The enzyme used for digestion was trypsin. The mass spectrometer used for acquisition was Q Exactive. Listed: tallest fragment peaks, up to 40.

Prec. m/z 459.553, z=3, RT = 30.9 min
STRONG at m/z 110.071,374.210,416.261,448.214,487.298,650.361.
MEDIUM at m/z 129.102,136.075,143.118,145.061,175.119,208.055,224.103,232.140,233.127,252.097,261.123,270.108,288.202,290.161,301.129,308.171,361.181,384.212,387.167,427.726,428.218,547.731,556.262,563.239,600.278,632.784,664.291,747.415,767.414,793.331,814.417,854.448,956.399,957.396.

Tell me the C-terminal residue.
R, arginine.

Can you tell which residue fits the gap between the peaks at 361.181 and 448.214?
That is a gap of 87.033, so it matches serine (S) (residue mass 87.032).

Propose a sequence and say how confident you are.
LGLHYETDSEGR
Reliability: 95%
Not ruled out: nothing close

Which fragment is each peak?
110.071,imm(H)
448.214,y4
232.140,y2
175.119,y1
308.171,internal GLH
136.075,imm(Y)
956.399,y8
563.239,y5
143.118,a2
814.417,b7
361.181,y3
664.291,y6
793.331,y7
Further peaks fit a co-eluting peptide: DGPYAQLR/2 at m/z 460.23, with b3 270.108, y2 288.202, y3 416.261, y4 487.298, y5 650.361, y6 747.415